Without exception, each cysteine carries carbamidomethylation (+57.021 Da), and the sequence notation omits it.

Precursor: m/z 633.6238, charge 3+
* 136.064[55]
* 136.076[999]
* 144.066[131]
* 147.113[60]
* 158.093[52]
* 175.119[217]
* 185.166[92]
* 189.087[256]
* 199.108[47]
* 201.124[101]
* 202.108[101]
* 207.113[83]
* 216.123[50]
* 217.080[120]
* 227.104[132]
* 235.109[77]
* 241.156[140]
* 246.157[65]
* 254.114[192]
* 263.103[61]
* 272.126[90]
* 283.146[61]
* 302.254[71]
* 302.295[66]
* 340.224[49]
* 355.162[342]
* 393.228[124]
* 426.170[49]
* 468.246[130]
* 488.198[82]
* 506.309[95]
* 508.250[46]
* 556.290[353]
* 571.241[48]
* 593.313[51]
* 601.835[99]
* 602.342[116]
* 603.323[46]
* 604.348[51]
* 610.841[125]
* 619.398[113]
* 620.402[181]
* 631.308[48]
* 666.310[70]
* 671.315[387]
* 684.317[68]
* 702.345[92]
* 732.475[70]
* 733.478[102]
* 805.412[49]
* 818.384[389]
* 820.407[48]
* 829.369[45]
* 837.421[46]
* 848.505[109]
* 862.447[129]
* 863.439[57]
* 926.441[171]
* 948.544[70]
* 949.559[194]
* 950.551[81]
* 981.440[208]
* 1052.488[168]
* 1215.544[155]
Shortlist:
- DTPEQIYAYFDYFAR | 99%
Modifications: none
Chemical formula: C90H119N19O27
Calculated monoisotopic mass: 1897.8523 Da
Precursor mass error: -1.4 ppm
Bond coverage: 11 of 14
Neutral mass: 1897.850 Da
Residues the ladder does not order: D1-T2, P3-Q5
Assignments: 136.076 immonium Y, 158.093 y1-NH3, 175.119 y1, 189.087 a2, 199.108 internal-TP, 207.113 internal-YA-CO, 217.080 b2, 227.104 internal-PE, 235.109 internal-YA, 246.157 y2, 263.103 internal-FD, 355.162 internal-PEQ, 393.228 y3, 426.170 internal-YFD, 468.246 internal-PEQI, 556.290 y4, 571.241 b5, 631.308 internal-PEQIY, 666.310 b6-H2O, 671.315 y5, 684.317 b6, 702.345 internal-PEQIYA, 818.384 y6, 829.369 b7-H2O, 981.440 y7, 1052.488 y8, 1215.544 y9

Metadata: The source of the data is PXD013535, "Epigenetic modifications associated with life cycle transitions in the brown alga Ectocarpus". The sample derives from Ectocarpus siliculosus. Experimental condition: strain: Ec32; material: histones from isolated nuclei; extract: acid-extracted histones, SDS-PAGE gel band, protease digest. The peptides result from digestion with trypsin. Peptides were fragmented with HCD and the spectra were recorded on Q Exactive HF-X.